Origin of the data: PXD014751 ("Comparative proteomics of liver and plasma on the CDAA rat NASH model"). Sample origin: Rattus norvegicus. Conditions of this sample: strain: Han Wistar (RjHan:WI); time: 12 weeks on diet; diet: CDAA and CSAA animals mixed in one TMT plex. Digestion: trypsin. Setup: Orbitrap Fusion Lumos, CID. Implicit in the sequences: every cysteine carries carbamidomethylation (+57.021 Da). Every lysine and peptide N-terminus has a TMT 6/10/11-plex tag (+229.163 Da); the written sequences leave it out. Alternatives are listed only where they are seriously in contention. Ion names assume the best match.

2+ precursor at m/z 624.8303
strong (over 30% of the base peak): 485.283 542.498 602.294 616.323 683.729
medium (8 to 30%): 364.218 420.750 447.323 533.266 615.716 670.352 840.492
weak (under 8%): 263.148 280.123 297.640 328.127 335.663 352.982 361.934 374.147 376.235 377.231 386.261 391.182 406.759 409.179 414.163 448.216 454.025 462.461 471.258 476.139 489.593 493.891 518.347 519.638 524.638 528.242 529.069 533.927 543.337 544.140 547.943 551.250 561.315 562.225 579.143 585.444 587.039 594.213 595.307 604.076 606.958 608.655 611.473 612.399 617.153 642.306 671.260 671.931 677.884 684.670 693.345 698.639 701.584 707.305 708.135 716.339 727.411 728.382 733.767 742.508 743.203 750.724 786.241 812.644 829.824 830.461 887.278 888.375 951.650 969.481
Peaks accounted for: y2 = 280.123 | y3 = 409.179 | y6 = 716.339 | b2 = 386.261 | b5 = 727.411 | b5^2 = 364.218 | b6 = 840.492 | b6^2 = 420.750 | b7^2 = 485.283 | p-NH3^2 = 616.323
Shortlist:
* GVFHGIENF | 0.98
Chemical formula: C56[13C]4H86N13[15N]O15; Monoisotopic mass: 1247.6502 Da; Mass error: -3.3 ppm; Explained intensity: 26%; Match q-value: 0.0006; Protein match: Glutamate dehydrogenase 1, mitochondrial (Glud1, P10860); Protein positions: 275-283; Precursor neutral mass: 1247.646 Da; Peptide ends: one end was not made by the enzyme